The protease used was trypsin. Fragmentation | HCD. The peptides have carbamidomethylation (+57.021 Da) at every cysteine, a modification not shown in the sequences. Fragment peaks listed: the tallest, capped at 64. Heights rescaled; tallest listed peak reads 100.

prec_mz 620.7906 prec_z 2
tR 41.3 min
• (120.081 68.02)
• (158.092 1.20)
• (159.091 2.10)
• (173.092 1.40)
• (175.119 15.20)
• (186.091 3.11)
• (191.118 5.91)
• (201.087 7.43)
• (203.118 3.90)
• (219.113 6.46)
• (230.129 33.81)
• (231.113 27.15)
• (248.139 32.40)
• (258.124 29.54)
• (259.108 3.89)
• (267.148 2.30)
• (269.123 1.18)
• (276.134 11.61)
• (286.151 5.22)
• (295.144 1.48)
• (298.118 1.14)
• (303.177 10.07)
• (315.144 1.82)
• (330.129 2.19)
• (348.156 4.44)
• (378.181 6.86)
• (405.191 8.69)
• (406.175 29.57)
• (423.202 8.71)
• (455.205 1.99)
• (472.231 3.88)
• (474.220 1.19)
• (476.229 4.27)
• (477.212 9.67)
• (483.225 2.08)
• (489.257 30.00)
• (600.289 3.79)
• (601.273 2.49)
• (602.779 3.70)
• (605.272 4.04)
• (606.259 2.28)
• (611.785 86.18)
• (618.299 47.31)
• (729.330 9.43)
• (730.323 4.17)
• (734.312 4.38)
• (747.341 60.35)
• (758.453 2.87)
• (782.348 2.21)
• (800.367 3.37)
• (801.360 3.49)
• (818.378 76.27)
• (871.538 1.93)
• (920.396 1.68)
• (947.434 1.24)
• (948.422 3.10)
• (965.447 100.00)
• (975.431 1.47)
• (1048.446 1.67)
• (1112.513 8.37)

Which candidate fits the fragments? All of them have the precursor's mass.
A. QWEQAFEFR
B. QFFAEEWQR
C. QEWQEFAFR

B - QFFAEEWQR.

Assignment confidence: 99%
Peak annotations: 120.081: Imm-F, 158.092: y1-NH3, 159.091: Imm-W, 173.092: int. AE-CO, 175.119: y1, 191.118: int. FA-CO, 201.087: int. AE, 219.113: int. FA, 248.139: a2, 258.124: b2-H2O, 259.108: b2-NH3, 267.148: int. FF-CO, 276.134: b2, 286.151: y2-NH3, 295.144: int. FF, 303.177: y2, 315.144: int. WQ, 330.129: int. AEE, 348.156: int. FAE, 405.191: b3-H2O, 406.175: b3-NH3, 423.202: b3, 472.231: y3-NH3, 474.220: y7-H2O²⁺, 476.229: b4-H2O, 477.212: b4-NH3, 483.225: y7²⁺, 489.257: y3, 600.289: y4-H2O, 601.273: y4-NH3, 605.272: b5-H2O, 606.259: b5-NH3, 611.785: precursor-H2O²⁺, 618.299: y4, 729.330: y5-H2O, 734.312: b6-H2O, 747.341: y5, 800.367: y6-H2O, 818.378: y6, 920.396: b7-H2O, 947.434: y7-H2O, 948.422: y7-NH3, 965.447: y7, 1048.446: b8-H2O, 1112.513: y8